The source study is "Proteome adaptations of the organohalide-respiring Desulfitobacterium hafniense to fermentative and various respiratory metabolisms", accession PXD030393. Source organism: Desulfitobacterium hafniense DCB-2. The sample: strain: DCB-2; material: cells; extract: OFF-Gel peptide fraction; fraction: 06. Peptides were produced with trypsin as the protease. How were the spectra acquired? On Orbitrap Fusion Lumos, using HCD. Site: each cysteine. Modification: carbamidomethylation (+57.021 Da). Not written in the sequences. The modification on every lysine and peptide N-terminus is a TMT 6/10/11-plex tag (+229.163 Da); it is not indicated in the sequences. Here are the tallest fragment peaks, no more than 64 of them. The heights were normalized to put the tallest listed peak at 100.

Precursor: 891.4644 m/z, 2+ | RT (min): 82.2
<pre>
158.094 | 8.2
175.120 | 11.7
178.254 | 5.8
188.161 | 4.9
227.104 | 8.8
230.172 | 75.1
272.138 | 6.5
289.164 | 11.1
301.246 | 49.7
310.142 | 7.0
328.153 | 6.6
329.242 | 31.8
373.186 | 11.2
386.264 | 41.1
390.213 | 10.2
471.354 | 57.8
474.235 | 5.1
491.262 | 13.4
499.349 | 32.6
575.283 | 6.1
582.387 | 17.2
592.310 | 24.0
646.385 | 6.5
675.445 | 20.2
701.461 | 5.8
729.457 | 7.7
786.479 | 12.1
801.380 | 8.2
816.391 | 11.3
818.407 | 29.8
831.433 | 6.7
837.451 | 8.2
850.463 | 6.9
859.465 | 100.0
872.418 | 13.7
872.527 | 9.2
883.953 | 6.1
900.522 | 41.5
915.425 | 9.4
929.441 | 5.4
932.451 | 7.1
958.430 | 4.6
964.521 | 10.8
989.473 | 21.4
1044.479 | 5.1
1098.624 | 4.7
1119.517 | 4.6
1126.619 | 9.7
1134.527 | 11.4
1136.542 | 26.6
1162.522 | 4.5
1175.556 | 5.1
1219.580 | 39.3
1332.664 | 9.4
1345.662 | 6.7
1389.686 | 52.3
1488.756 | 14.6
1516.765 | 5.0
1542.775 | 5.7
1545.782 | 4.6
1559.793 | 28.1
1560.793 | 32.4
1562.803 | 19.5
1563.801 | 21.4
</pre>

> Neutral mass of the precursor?
Mass (neutral) 1780.914 Da, computed as (m/z − 1.00728) × 2.

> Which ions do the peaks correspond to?
* 175.120 = y1
* 289.164 = y3
* 390.213 = y4
* 491.262 = y5
* 592.310 = y6
* 818.407 = y8
* 932.451 = y9
* 989.473 = y10
* 1136.542 = y11
* 329.242 = b1
* 386.264 = b2
* 499.349 = b3
* 646.385 = b4
* 964.521 = b7
* 158.094 = y1-NH3
* 272.138 = y3-NH3
* 373.186 = y4-NH3
* 474.235 = y5-NH3
* 575.283 = y6-NH3
* 801.380 = y8-NH3
* 915.425 = y9-NH3
* 1119.517 = y11-NH3
* 1219.580 = y12-CH4SO
* 1332.664 = y13-CH4SO
* 1389.686 = y14-CH4SO
* 582.387 = b4-CH4SO
* 729.457 = b5-CH4SO
* 786.479 = b6-CH4SO
* 900.522 = b7-CH4SO
* 1126.619 = b9-CH4SO
* 301.246 = a1
* 471.354 = a3
* 859.465 = precursor-CH4SO++
* 227.104 = int PE
* 310.142 = int PET-H2O
* 328.153 = int PET
* 230.172 = cleaved tag

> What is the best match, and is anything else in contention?
VGIM(+15.99)FGNPETTTGGR, 0.99